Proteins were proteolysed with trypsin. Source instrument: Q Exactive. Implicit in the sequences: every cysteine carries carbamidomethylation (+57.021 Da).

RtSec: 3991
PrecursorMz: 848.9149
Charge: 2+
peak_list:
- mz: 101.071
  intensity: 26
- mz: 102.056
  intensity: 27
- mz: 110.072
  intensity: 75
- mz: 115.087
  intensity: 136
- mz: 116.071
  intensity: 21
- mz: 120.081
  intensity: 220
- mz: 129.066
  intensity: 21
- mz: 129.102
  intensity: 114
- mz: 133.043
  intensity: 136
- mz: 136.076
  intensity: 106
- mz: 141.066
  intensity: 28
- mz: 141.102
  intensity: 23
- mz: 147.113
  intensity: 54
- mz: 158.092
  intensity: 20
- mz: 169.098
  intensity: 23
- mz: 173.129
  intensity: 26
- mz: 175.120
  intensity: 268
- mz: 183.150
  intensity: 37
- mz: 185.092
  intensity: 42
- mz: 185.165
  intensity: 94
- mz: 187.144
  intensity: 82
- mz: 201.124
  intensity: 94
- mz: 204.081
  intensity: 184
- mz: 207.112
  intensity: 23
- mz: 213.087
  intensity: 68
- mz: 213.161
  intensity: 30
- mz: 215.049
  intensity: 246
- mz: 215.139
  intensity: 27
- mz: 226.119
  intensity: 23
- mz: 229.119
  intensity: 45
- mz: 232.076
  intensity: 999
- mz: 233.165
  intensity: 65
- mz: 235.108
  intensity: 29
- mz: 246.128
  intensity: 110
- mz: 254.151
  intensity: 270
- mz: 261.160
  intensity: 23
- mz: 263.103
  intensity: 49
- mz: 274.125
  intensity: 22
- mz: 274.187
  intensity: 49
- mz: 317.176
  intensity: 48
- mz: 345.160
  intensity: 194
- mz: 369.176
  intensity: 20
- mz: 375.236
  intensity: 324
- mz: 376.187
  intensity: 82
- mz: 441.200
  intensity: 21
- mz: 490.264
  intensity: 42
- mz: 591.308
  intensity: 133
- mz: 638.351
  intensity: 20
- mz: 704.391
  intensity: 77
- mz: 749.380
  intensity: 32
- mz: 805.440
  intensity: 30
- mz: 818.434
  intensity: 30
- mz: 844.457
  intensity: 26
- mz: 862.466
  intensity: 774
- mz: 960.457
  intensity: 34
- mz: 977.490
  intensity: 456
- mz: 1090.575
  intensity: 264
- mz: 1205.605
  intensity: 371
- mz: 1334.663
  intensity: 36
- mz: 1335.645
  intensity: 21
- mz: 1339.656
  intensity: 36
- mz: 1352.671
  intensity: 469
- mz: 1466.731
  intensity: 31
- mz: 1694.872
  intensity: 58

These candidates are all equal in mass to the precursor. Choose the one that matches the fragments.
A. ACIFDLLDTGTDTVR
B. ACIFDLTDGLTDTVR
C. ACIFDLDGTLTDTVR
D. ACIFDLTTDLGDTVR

(C)
Matched fragment ions of the b and y series: 12 for A, 12 for B, 14 for C and 10 for D.

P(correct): 0.99
Annotated peaks: immonium F (120.081), immonium C(cam) (133.043), y1-17 (158.092), TV-28 internal (173.129), y1 (175.120), TL-28 internal (187.144), TV internal (201.124), a2 (204.081), TL internal (215.139), DL internal (229.119), b2 (232.076), IF-28 internal (233.165), FD-28 internal (235.108), CI-28 internal (246.128), IF internal (261.160), FD internal (263.103), CI internal (274.125), y2 (274.187), b3 (345.160), y3 (375.236), IFD internal (376.187), y4 (490.264), y5 (591.308), y6 (704.391), y7 (805.440), y8-18 (844.457), y8 (862.466), y9-17 (960.457), y9 (977.490), y10 (1090.575), y11 (1205.605), y12-18 (1334.663), y12-17 (1335.645), y12 (1352.671)